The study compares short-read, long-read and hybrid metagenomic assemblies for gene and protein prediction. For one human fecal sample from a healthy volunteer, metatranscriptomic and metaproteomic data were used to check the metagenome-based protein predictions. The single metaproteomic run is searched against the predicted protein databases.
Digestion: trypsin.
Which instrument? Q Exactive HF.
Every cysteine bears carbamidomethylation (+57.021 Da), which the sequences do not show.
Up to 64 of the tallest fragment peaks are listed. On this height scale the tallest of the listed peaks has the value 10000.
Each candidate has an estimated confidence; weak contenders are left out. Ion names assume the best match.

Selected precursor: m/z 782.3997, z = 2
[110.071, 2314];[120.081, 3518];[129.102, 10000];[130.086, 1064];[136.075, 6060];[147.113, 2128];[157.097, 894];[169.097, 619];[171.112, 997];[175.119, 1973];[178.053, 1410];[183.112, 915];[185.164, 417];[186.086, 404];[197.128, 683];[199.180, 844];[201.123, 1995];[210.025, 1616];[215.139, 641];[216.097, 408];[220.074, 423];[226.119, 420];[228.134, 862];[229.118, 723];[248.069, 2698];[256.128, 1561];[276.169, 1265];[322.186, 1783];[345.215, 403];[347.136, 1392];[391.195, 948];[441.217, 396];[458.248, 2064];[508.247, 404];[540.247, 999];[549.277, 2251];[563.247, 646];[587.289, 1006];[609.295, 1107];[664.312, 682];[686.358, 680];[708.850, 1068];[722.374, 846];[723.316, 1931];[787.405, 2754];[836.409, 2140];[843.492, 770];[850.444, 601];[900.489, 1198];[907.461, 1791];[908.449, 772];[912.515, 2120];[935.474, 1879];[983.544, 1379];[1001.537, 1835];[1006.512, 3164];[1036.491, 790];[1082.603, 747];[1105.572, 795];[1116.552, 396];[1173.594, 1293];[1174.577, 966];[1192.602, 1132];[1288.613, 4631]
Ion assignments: 175.119 (y1 +R), 458.248 (y3 +PW), 587.289 (y4 +E), 686.358 (y5 +V), 787.405 (y6 +T), 900.489 (y7 +I), 1001.537 (y8 +T), 1116.552 (y9 +D), 1173.594 (y10 +G), 1288.613 (y11 +D), 708.850 (y12++ +K), 276.169 (b2 +FK), 391.195 (b3 +D), 563.247 (b5 +GD), 441.217 (y3-NH3), 120.081 (F immonium)
Candidate peptides:
#1 FKDGDTITVEPWR	90%
Monoisotopic mass: 1562.7729 Da
Mass error: +7.6 ppm
Share of listed intensity explained: 27%
Bond coverage: 11 of 12
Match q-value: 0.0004
Order not shown by the fragments: P11-W12